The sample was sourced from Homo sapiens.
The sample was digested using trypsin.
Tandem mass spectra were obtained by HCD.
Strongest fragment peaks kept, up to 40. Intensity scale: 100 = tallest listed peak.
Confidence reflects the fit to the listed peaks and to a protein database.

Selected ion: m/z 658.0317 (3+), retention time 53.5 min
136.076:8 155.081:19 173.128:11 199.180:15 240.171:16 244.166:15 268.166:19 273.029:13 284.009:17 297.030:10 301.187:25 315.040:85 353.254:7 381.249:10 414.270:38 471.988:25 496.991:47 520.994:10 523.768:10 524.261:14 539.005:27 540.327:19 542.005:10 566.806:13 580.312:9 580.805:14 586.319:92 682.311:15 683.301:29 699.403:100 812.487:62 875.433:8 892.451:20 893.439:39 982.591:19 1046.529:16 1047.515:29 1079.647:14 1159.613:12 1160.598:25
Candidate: SLQ[Deamidated]DHTPLPGIIIGDIGPK, highly likely, 85% / SLQDHTPLPGIIIGDIGPK selected as M+1, less likely, 10%
A deamidated peptide is hard to tell from a heavier isotope of the unmodified one.
Elemental formula: C89H146N22O28 | Protein: Peroxisomal acyl-coenzyme A oxidase 2 (ACOX2, Q99424) | Residues: 226-244 | Species: Homo sapiens | Neutral mass: 1971.073 Da | Residues whose order the peaks leave open: S1-T6, P7-L8, G14-D15, P18-K19
Peak assignments (best match): 244.17 y(2) +PK; 301.19 y(3) +G; 414.27 y(4) +I; 586.32 y(6) +GD; 699.40 y(7) +I; 812.49 y(8) +I; 982.59 y(10) +GI; 1079.65 y(11) +P; 540.33 y(11)++; 683.30 b(6); 893.44 b(8) +PL; 1047.52 b(10) +PG; 524.26 b(10)++; 1160.60 b(11) +I; 580.81 b(11)++; 875.43 b(8)-H2O; 173.13 a(2); 155.08 int(PG); 268.17 int(LPG); 381.25 int(LPGI)